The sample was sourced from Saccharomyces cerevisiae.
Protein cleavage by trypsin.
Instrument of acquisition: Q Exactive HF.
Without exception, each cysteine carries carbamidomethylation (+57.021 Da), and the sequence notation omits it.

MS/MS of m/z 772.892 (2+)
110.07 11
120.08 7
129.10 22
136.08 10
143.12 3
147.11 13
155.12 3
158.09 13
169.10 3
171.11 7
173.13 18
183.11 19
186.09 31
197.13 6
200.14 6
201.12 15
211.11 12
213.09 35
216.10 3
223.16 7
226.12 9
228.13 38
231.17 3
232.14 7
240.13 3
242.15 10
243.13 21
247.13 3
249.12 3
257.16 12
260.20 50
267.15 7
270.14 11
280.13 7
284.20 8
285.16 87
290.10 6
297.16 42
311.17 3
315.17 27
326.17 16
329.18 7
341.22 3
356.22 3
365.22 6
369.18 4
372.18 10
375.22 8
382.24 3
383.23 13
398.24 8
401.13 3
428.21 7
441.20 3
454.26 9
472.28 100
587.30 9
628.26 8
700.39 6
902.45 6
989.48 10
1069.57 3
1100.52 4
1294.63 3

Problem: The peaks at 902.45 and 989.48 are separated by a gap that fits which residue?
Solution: Observed 87.03, residue mass 87.03, matched to serine (S).

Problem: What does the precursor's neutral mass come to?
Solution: The value is 1543.769 Da, the product of (m/z − 1.00728) and 2.

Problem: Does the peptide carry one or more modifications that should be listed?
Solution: No reportable modification.

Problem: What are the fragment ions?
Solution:
y1-H2O: 129.10
y1: 147.11
a2: 200.14
b2-NH3: 211.11
b2: 228.13
y2: 260.20
int. SSD: 290.10
b3-H2O: 297.16
int. SLQ-H2O: 311.17
b3: 315.17
int. IDP: 326.17
int. SLQ: 329.18
y3: 375.22
int. DIDP: 441.20
y4-H2O: 454.26
y4: 472.28
y5: 587.30
y6: 700.39
y8: 902.45
y9: 989.48
y10-NH3: 1100.52

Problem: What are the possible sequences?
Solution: LNSLQSSDIDPDLK [confident, 99%]

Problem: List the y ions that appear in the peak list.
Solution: y1, y2, y3, y4, y5, y6, y8 and y9.

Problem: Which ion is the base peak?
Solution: The signal at m/z 472.28 corresponds to y4, namely the last 4 residues (PDLK), charge 1+.

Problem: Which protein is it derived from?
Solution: V-type proton ATPase subunit d (VMA6, P32366), residues 225 to 238.

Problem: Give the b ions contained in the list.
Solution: b2 and b3.